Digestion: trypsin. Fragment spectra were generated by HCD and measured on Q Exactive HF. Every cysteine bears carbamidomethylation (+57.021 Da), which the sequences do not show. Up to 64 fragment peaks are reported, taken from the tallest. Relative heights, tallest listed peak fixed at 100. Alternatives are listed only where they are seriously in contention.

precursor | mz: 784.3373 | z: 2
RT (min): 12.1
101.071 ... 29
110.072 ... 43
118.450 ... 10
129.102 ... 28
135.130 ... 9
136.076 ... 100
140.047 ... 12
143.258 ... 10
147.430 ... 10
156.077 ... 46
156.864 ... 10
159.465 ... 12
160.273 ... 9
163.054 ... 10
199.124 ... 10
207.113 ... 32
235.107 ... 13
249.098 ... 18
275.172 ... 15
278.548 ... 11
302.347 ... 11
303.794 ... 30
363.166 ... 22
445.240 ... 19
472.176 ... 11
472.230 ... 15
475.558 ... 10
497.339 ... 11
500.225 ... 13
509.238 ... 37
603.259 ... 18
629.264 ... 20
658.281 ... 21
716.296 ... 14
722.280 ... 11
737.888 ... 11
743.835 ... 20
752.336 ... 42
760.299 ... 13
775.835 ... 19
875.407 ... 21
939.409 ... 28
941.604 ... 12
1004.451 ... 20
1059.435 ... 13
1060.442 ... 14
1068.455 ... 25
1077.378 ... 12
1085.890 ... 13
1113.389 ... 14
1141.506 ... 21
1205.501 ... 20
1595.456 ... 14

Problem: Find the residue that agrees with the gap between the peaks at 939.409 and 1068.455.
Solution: Between the peaks lies a gap of 129.046, matching glutamate (E), for which the residue mass is 129.043.

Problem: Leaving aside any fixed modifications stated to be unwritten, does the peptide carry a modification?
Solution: Yes. The peptide carries the following: oxidation on M11.

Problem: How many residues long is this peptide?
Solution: Residue count: 13.

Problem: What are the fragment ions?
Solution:
- 275.172: y2
- 509.238: y4
- 939.409: y8
- 1068.455: y9
- 1205.501: y10
- 603.259: y10++
- 235.107: b2
- 363.166: b3
- 500.225: b4
- 629.264: b5
- 716.296: b6
- 1059.435: b9
- 129.102: y1-H2O
- 445.240: y4-CH4SO
- 875.407: y8-CH4SO
- 1004.451: y9-CH4SO
- 1141.506: y10-CH4SO
- 658.281: y11-H2O++
- 207.113: a2
- 472.230: a4
- 752.336: precursor-CH4SO++
- 775.835: precursor-NH3++
- 101.071: imm Q
- 110.072: imm H
- 136.076: imm Y
- 1060.442: b9 isotope

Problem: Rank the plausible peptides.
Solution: AYQHESDLDSM[Oxidation]QK, probability 0.99

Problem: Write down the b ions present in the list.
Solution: b2, b3, b4, b5, b6 and b9.